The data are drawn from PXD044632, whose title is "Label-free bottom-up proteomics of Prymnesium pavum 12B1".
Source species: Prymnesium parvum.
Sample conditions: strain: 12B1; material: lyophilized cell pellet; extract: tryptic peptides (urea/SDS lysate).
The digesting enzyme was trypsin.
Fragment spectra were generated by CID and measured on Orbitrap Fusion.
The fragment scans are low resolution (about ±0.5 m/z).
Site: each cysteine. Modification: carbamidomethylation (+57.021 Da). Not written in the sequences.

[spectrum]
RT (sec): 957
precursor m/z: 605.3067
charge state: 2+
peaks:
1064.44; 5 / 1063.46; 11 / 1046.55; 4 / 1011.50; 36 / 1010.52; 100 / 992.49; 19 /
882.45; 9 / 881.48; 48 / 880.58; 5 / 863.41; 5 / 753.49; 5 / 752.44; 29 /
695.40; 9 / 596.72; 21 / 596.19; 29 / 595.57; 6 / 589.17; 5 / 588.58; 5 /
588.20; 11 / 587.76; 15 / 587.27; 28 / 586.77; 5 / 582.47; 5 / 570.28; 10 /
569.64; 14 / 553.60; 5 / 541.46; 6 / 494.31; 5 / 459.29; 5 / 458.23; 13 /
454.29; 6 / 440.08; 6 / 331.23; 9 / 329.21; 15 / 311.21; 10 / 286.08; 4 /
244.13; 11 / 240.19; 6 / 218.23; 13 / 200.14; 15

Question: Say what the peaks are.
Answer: 200.14 -> b2; 218.23 -> y2; 311.21 -> b3-H2O; 329.21 -> b3; 331.23 -> y3; 458.23 -> b4; 459.29 -> b4 M+1; 494.31 -> y4; 570.28 -> y10²⁺; 596.19 -> p-H2O²⁺; 695.40 -> y6; 752.44 -> y7; 753.49 -> y7 M+1; 863.41 -> y8-H2O; 881.48 -> y8; 882.45 -> y8 M+1; 992.49 -> b9; 1010.52 -> y9; 1011.50 -> y9 M+1; 1046.55 -> b10-NH3; 1063.46 -> b10; 1064.44 -> b10 M+1

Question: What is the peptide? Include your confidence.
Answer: AKEEGNSYLAK - firm, 99%

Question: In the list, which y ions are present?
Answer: y2, y3, y4, y6, y7, y8, y9 and y10.

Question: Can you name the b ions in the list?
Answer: b2, b3, b4, b9 and b10.

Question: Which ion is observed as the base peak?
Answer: m/z 1010.52, ion y9, the last 9 residues (EEGNSYLAK), charge 1+.